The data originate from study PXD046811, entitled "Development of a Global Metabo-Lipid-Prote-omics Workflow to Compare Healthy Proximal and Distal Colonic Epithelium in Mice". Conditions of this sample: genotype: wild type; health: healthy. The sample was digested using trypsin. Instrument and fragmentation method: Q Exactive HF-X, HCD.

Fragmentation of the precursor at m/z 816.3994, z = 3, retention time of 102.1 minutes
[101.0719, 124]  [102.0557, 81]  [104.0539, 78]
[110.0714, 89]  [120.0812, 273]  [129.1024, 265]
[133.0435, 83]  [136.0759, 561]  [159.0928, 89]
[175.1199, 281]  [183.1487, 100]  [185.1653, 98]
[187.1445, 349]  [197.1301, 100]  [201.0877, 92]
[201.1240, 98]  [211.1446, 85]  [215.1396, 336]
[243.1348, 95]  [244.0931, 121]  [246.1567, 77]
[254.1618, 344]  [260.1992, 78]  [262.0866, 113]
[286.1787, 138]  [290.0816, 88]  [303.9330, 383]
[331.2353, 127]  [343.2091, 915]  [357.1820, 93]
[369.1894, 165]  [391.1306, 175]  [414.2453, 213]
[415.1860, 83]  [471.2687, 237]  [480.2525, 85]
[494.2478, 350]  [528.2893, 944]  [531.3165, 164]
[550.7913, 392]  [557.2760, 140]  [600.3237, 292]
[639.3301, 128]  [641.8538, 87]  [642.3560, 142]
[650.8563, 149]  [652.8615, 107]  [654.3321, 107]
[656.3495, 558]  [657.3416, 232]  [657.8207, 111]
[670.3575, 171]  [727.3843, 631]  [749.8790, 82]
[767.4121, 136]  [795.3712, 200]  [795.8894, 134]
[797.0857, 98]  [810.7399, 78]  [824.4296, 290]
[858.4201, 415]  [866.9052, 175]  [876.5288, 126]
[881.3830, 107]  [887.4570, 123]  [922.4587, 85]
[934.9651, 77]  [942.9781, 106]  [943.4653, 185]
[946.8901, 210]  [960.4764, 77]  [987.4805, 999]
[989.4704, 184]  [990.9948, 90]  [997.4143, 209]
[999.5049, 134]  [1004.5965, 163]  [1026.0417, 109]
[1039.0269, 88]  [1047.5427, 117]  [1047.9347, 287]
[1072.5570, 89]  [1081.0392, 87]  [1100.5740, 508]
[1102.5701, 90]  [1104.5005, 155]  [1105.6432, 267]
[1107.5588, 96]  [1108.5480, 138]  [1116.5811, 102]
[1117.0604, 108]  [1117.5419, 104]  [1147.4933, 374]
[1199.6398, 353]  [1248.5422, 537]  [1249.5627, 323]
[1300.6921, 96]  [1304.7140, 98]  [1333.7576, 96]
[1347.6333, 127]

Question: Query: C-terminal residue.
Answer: Arginine, symbol R.

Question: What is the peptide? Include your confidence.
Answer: RPN(+0.98)GDILGYLVTC(+57.02)EMAQGGAPAR, 0.98

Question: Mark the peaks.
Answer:
immonium Q	101.07
immonium E	102.06
immonium M	104.05
immonium C(cam)	133.04
immonium Y	136.08
y(1)	175.12
int. VT	201.12
y(2)	246.16
b(2)	254.16
int. TC(+57.02)	262.09
int. C(+57.02)E	290.08
y(3)	343.21
b(3)	369.19
int. TC(+57.02)E	391.13
y(4)	414.25
y(5)	471.27
b(9)^2	494.25
y(6)	528.29
b(10)^2	550.79
b(11)^2	600.32
y(7)-NH3	639.33
b(12)-H2O^2	641.85
b(12)^2	650.86
b(6)	654.33
y(7)	656.35
y(8)	727.38
b(7)	767.41
b(8)	824.43
y(9)	858.42
b(9)	987.48
b(10)	1100.57
y(11)	1147.49
b(11)	1199.64
y(12)	1248.54
b(12)	1300.69
y(13)	1347.63

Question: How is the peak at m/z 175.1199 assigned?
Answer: For m/z 175.1199, the assignment is y(1): the last residue (R), charge 1+.

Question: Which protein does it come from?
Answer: Integrin beta-4 (Itgb4, A2A863), residues 1662 to 1684.

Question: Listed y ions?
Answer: y1, y2, y3, y4, y5, y6, y7, y8, y9, y11, y12 and y13.

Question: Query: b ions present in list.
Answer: b2, b3, b6, b7, b8, b9, b10, b11 and b12.